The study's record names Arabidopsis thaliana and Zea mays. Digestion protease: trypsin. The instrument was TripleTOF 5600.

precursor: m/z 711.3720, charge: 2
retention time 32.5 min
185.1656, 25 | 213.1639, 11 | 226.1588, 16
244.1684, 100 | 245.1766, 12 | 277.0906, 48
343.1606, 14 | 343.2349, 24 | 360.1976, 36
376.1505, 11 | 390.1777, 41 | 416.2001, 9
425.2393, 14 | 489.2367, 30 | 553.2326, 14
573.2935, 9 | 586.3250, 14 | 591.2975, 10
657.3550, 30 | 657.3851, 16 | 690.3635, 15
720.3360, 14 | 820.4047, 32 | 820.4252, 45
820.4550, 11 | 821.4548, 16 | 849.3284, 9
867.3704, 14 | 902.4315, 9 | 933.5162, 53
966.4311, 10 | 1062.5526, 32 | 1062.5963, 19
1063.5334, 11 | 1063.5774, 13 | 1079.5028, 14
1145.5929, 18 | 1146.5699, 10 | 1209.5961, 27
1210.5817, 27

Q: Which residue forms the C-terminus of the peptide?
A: K, that is, lysine.

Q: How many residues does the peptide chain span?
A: It contains 12 residues.

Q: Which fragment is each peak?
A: y2 at 244.1684, y8 at 933.5162, int. M[+15.9949]E at 277.0906, y7 at 820.4252, int. M[+15.9949]EL at 390.1777, b3 at 360.1976, y9 at 1062.5526, b4 at 489.2367, y6 at 657.3550, y10 at 1209.5961, y10 13C at 1210.5817, a2 at 185.1656, y3 at 343.2349, y10-64 at 1145.5929, y2-18 at 226.1588, y5 at 586.3250, b9 at 1079.5028, b4-64 at 425.2393, int. M[+15.9949]ELY at 553.2326, int. NEV at 343.1606, y2 13C at 245.1766, b2 at 213.1639, int. VM[+15.9949]E at 376.1505

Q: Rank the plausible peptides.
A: IVM[+15.9949]ELYANEVPK [firm, 99%]

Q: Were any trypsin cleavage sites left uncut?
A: None.

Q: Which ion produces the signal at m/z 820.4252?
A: m/z 820.4252 represents y7, namely the last 7 residues (YANEVPK), charge 1+.